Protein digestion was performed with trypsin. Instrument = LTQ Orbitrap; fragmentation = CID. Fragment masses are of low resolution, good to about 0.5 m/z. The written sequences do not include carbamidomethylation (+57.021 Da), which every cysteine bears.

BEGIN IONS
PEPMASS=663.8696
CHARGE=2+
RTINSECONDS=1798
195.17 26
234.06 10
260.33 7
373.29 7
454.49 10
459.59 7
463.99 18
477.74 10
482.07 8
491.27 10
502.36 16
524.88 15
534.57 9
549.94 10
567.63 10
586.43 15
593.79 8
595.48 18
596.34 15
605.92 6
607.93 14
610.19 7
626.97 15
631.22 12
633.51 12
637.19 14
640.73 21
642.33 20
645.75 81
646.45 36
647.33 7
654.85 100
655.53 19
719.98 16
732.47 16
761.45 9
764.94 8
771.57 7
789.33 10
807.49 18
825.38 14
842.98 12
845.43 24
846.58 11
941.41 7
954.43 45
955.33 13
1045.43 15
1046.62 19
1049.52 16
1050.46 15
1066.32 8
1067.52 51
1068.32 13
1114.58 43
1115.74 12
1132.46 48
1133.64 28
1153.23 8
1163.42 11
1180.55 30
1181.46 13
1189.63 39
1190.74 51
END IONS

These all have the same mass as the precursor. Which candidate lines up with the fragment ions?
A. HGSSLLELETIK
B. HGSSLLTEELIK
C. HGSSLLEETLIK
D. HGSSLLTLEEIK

B, sequence HGSSLLTEELIK.

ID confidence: very high
Peak assignments: {"precursor-H2O^2+": 654.85, "b10": 1067.52, "y10": 1132.46, "b9": 954.43, "y11": 1189.63, "b11": 1180.55, "y10 iso1": 1133.64, "b2": 195.17, "y7": 845.43, "b8-H2O": 807.49, "y11^2+ or b6": 595.48, "b10-H2O": 1049.52, "y6": 732.47, "y4": 502.36, "y9": 1045.43, "b8": 825.38, "b9 iso1": 955.33, "b10 iso1": 1068.32, "b11 iso1": 1181.46, "y5": 631.22, "y7 iso1": 846.58, "b5": 482.07, "y3": 373.29, "y8-NH3": 941.41, "y2": 260.33}